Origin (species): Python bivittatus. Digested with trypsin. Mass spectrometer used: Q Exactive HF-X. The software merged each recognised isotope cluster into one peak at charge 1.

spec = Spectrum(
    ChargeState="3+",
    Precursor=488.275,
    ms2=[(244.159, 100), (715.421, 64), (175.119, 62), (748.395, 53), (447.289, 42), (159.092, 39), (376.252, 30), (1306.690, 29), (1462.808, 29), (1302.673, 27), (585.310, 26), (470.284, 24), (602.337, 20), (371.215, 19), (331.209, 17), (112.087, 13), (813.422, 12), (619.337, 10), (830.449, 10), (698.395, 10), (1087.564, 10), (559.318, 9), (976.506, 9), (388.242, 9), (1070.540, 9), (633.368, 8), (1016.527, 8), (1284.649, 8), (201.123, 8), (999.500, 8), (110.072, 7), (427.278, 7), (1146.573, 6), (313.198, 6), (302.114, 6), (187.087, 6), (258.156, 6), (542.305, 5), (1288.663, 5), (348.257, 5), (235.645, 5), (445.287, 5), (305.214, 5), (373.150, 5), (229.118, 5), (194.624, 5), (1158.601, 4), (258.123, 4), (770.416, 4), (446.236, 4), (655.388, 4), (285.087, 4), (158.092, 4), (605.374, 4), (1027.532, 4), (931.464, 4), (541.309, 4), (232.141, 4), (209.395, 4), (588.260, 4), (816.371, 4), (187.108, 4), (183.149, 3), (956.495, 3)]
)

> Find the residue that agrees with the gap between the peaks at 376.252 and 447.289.
The difference is 71.037, which corresponds to alanine (A), residue mass 71.037.

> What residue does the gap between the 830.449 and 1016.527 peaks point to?
Measured gap 186.078 versus residue mass 186.079: a match to tryptophan (W).

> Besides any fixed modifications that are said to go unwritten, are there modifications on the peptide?
Yes, specifically a TMTpro tag on the N-terminus.

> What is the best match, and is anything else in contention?
[TMTpro]-AAWDIDVGRR 99%

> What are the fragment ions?
| m/z | ion |
|---|---|
| 112.087 | immonium R-NH3 |
| 158.092 | y1-NH3 |
| 159.092 | immonium W |
| 175.119 | y1 |
| 194.624 | y3++ |
| 201.123 | int. DI-CO |
| 229.118 | int. DI |
| 235.645 | y4-NH3++ |
| 244.159 | y4++ |
| 258.123 | int. AW |
| 302.114 | int. WD |
| 305.214 | tag ion |
| 313.198 | int. VGR |
| 348.257 | a1 |
| 371.215 | y3-NH3 |
| 373.150 | int. AWD |
| 376.252 | b1 |
| 388.242 | y3 |
| 447.289 | b2 |
| 470.284 | y4-NH3 |
| 585.310 | y5-NH3 |
| 602.337 | y5 |
| 605.374 | a3 |
| 633.368 | b3 |
| 698.395 | y6-NH3 |
| 715.421 | y6 |
| 748.395 | b4 |
| 813.422 | y7-NH3 |
| 830.449 | y7 |
| 976.506 | b6 |
| 999.500 | y8-NH3 |
| 1016.527 | y8 |
| 1070.540 | y9-NH3 |
| 1087.564 | y9 |
| 1462.808 | precursor |

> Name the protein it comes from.
Medium-chain specific acyl-CoA dehydrogenase, mitochondrial (ACADM, A0A9F2WGY5), residues 341 to 350.

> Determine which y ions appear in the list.
y1, y3, y4, y5, y6, y7, y8 and y9.